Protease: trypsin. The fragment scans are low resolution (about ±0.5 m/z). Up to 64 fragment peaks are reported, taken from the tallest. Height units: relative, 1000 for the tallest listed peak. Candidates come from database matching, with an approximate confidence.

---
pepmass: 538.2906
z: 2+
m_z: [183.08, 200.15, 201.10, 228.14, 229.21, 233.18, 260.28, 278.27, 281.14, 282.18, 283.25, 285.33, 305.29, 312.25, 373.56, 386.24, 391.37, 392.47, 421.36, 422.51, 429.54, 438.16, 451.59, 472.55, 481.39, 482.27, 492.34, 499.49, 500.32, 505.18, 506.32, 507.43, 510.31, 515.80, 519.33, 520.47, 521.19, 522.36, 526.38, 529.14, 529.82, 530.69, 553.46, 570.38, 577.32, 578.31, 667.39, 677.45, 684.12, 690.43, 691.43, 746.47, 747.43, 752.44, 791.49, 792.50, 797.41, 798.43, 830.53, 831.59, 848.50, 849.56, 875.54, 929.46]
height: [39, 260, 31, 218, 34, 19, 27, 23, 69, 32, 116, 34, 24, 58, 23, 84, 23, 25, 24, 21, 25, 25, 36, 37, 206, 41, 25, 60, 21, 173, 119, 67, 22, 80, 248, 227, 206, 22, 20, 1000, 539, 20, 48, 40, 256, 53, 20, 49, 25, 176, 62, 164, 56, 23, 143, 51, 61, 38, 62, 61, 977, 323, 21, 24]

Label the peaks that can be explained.
305.29 = y(3)+ +GTK | 506.32 = y(5)+ +NS | 577.32 = y(6)+ +A | 690.43 = y(7)+ +I | 791.49 = y(8)+ +T | 848.50 = y(9)+ +G | 228.14 = b(2)+ +NI | 285.33 = b(3)+ +G | 386.24 = b(4)+ +T | 570.38 = b(6)+ +IA | 929.46 = b(10)+ | 830.53 = y(9)-H2O+ | 667.39 = b(7)-NH3+ | 200.15 = a(2)+ | 481.39 = y(10)++ or b(5)-H2O+ | 529.14 = precursor-H2O++ | 578.31 = y(6)+ iso1 | 691.43 = y(7)+ iso1 | 792.50 = y(8)+ iso1 | 849.56 = y(9)+ iso1

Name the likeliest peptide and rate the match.
NIGTIANSGTK
Conf.: 0.99

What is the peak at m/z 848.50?
The peak at m/z 848.50 is assigned to y(9)+, which represents the last 9 residues (GTIANSGTK), charge 1+.

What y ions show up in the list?
y3, y5, y6, y7, y8 and y9.